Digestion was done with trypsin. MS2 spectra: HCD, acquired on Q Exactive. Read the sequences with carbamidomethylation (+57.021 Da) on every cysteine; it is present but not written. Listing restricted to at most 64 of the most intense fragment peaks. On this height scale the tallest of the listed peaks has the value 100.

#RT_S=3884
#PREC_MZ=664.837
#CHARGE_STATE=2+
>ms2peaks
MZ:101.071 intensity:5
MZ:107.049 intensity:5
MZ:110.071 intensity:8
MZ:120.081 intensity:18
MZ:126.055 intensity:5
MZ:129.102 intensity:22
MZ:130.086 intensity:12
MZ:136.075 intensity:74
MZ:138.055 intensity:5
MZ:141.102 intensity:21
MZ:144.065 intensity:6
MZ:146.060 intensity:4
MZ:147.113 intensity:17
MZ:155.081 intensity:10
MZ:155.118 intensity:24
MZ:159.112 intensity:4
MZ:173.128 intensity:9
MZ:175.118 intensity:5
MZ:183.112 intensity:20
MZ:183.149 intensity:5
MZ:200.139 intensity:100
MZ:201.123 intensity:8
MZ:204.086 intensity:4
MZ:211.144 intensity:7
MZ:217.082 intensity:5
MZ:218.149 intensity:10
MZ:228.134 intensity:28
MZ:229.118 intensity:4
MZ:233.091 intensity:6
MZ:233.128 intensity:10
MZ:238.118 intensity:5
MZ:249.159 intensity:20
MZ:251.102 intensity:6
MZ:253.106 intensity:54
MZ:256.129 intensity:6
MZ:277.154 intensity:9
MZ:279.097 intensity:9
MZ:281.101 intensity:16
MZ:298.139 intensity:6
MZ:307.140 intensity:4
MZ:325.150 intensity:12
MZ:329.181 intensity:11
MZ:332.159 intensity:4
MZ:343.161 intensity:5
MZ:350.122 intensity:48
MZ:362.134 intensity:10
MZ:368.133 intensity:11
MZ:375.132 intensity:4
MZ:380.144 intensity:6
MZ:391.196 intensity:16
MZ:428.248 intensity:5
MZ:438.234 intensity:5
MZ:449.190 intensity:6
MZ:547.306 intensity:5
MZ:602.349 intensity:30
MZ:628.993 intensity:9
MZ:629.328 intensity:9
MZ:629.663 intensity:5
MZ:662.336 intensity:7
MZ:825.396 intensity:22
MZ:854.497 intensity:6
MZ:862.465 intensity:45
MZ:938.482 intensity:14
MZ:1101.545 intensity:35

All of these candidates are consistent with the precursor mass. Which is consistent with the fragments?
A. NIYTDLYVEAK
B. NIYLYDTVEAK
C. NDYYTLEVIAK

NIYLYDTVEAK, option B. b and y ions matched in the spectrum: 6 for A, 9 for B and 2 for C.

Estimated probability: 0.99
Interpreted peaks: 147.113 is y1; 218.149 is y2; 547.306 is y5; 662.336 is y6; 825.396 is y7; 938.482 is y8; 1101.545 is y9; 228.134 is b2; 391.196 is b3; 129.102 is y1-H2O; 130.086 is y1-NH3; 201.123 is y2-NH3; 329.181 is y3-H2O; 428.248 is y4-H2O; 200.139 is a2; 362.134 is internal YDT-H2O; 380.144 is internal YDT; 136.075 is imm Y